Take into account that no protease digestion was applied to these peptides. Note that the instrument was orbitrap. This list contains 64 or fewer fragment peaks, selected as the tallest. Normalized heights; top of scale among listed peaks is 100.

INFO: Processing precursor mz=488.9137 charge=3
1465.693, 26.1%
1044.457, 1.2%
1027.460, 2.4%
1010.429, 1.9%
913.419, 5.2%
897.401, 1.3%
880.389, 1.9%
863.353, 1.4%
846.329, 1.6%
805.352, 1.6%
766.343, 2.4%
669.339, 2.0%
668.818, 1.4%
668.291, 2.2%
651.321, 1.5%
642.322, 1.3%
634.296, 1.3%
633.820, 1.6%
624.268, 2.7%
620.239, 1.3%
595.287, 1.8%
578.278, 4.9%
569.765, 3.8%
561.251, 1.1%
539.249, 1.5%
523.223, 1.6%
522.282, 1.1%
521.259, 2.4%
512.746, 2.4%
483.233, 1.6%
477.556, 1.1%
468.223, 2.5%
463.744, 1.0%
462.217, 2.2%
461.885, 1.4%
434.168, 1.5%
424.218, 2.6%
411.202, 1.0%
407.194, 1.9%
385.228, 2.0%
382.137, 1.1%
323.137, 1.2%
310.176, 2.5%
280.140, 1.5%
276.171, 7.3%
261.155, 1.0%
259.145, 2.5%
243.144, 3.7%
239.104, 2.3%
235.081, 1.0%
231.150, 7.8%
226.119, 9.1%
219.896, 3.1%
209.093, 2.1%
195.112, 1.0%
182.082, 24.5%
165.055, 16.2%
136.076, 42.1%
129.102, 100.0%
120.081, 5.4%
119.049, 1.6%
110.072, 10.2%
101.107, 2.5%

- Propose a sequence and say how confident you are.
  * KFKQQHEDNKY	99%

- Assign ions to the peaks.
  101.11: a1, 110.07: imm H, 120.08: imm F, 136.08: imm Y, 182.08: y1, 259.15: b2-NH3, 276.17: b2, 310.18: y2, 382.14: internal HED, 407.19: y3-NH3, 424.22: y3, 463.74: b7++, 483.23: prec-NH3+++, 512.75: b8-NH3++, 521.26: b8++, 522.28: internal KQQH, 523.22: internal QQHE, 539.25: y4, 569.77: b9-NH3++, 578.28: b9++, 595.29: y9++, 633.82: b10-NH3++, 642.32: b10++, 668.29: y5, 668.82: y10++, 805.35: y6, 1044.46: y8-NH3

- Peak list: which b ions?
  b2, b7, b8, b9 and b10.